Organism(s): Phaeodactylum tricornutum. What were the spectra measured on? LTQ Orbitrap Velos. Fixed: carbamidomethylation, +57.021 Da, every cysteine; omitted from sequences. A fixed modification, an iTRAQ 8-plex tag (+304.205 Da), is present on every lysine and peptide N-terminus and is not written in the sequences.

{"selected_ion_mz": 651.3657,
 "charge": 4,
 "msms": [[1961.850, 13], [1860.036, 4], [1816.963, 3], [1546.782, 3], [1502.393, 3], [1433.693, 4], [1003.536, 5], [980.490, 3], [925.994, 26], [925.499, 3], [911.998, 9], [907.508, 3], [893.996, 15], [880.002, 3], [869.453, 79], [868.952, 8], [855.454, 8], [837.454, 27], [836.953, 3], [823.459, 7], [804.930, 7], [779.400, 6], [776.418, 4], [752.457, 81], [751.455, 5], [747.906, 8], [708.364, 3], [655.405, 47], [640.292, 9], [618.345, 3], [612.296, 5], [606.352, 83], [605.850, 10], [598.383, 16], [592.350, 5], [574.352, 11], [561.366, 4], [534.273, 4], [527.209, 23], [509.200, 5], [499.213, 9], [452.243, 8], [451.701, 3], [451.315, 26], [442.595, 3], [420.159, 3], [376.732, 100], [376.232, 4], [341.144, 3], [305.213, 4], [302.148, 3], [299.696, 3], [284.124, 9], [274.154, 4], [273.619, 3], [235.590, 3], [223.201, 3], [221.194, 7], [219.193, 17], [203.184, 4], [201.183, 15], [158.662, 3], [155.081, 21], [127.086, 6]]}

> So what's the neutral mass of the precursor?
2601.434 Da = 4 × (m/z − 1.00728).

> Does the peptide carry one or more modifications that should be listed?
Reportable modification: yes; oxidation on M1.

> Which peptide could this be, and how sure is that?
M(ox)AQGAKPGEGGELPGFK
ID confidence: 99%

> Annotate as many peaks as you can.
PG-CO internal (127.086), PG internal (155.081), PGE internal (284.124), y2++ (299.696), PGF internal (302.148), tag ion (305.213), PGEG internal (341.144), y4++ (376.732), y1 (451.315), b1 (452.243), PGEGGE internal (527.209), GAK internal (561.366), y2 (598.383), b6++ (606.352), y3 (655.405), b4 (708.364), b9++ (747.906), y4 (752.457), b10++ (776.418), b5 (779.400), b11++ (804.930), b12++ (869.453), b13++ (925.994)

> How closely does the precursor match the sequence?
The theoretical m/z is 651.3661, which gives an error of -0.6 ppm.